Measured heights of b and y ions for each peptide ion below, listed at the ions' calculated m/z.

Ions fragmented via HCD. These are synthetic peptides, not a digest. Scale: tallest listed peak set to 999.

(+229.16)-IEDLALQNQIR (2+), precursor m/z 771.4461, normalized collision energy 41
175.119 537 "y1"
288.203 94 "y2"
343.254 264 "b1"
386.226 19 "y6(2+)"
416.262 75 "y3"
472.297 198 "b2"
530.305 85 "y4"
587.324 942 "b3"
658.363 75 "y5"
700.408 452 "b4"
771.445 999 "y6"
842.484 94 "y7"
884.529 198 "b6"
955.568 386 "y8"
1012.588 66 "b7"
1070.595 94 "y9"
1126.631 38 "b8"
1199.638 104 "y10"
1254.689 9 "b9"

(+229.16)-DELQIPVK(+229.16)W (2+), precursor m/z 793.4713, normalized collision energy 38
345.197 360 "b1"
562.355 290 "y2"
587.324 230 "b3"
661.423 50 "y3"
691.426 220 "b8(2+)"
715.382 999 "b4"
758.476 999 "y4"
828.466 529 "b5"
871.560 130 "y5"
925.519 40 "b6"
999.619 80 "y6"
1024.588 60 "b7"
1112.703 30 "y7"
1241.745 20 "y8"

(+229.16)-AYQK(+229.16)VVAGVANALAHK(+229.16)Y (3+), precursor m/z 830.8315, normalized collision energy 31
301.207 62 "b1"
338.703 125 "y3(2+)"
374.221 125 "y4(2+)"
430.763 125 "y5(2+)"
464.271 62 "b2"
475.297 125 "b4(2+)"
523.303 62 "y7(2+)"
524.831 437 "b5(2+)"
539.339 375 "y2"
558.822 125 "y8(2+)"
574.366 562 "b6(2+)"
592.329 62 "b3"
609.884 437 "b7(2+)"
638.395 500 "b8(2+)"
672.385 62 "y11(2+)"
676.398 624 "y3"
687.929 687 "b9(2+)"
723.448 562 "b10(2+)"
747.435 500 "y4"
780.469 562 "b11(2+)"
815.988 999 "b12(2+)"
860.519 312 "y5"
872.530 437 "b13(2+)"
908.048 375 "b14(2+)"
931.556 125 "y6"
976.578 62 "b15(2+)"
1045.599 187 "y7"
1116.636 250 "y8"
1272.726 62 "y10"
1343.763 62 "y11"

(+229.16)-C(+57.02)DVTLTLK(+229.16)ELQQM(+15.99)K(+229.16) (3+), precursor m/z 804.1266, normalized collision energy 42
376.276 509 "y1"
390.201 240 "b1"
505.228 999 "b2"
604.296 280 "b3"
695.412 160 "b8(2+)"
705.344 330 "b4"
746.452 70 "y8(2+)"
759.934 280 "b9(2+)"
816.476 110 "b10(2+)"
818.428 210 "b5"
880.505 140 "b11(2+)"
919.476 150 "b6"
944.534 50 "b12(2+)"
1032.560 60 "b7"

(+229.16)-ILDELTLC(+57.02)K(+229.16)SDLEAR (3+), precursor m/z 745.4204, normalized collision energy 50
175.119 819 "y1"
246.156 999 "y2"
343.254 569 "b1"
375.199 60 "y3"
456.338 200 "b2"
488.283 529 "y4"
524.303 10 "y7(2+)"
571.365 879 "b3"
603.310 50 "y5"
604.319 20 "y8(2+)"
690.342 70 "y6"
700.408 539 "b4"
813.492 140 "b5"
914.540 70 "b6"
1027.624 20 "b7"
1047.600 40 "y7"
1207.630 10 "y8"

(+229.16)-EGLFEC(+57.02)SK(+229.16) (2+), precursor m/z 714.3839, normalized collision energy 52
359.213 819 "b1"
376.276 150 "y1"
416.234 999 "b2"
463.308 110 "y2"
529.318 330 "b3"
623.338 60 "y3"
676.387 80 "b4"
752.381 20 "y4"
805.429 30 "b5"

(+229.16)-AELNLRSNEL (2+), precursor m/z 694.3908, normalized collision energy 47
132.102 80 "y1"
261.145 10 "y2"
301.207 410 "b1"
430.250 999 "b2"
462.219 10 "y4"
463.785 60 "b6(2+)"
543.334 509 "b3"
564.322 20 "b8(2+)"
618.321 90 "y5"
657.377 949 "b4"
731.405 40 "y6"
770.461 180 "b5"
845.448 100 "y7"
958.532 70 "y8"
1087.574 40 "y9"

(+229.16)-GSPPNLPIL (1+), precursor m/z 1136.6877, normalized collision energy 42
245.186 40 "y2"
287.192 509 "b1"
342.239 110 "y3"
374.224 999 "b2"
455.323 20 "y4"
471.276 90 "b3"
568.329 20 "b4"
682.372 579 "b5"
763.471 30 "y7"
795.456 60 "b6"

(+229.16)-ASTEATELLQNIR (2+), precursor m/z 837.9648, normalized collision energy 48
175.119 989 "y1"
288.203 260 "y2"
301.207 779 "b1"
388.239 440 "b2"
402.246 160 "y3"
489.287 420 "b3"
530.305 150 "y4"
618.330 949 "b4"
643.389 120 "y5"
689.367 769 "b5"
756.473 240 "y6"
790.414 519 "b6"
885.515 80 "y7"
919.457 999 "b7"
1032.541 250 "b8"
1057.600 130 "y9"
1374.722 150 "y12"

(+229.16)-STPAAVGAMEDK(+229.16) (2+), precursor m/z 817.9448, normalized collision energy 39
317.202 559 "b1"
376.276 999 "y1"
418.250 709 "b2"
491.303 230 "y2"
586.340 320 "b4"
609.323 20 "y10(2+)"
620.345 170 "y3"
657.377 490 "b5"
751.386 160 "y4"
756.445 210 "b6"
813.467 110 "b7"
822.423 110 "y5"
879.444 460 "y6"
884.504 110 "b8"
978.513 180 "y7"
1015.544 50 "b9"
1049.550 110 "y8"
1120.587 50 "y9"
1144.587 40 "b10"
1217.640 300 "y10"
1259.614 100 "b11"
1318.687 50 "y11"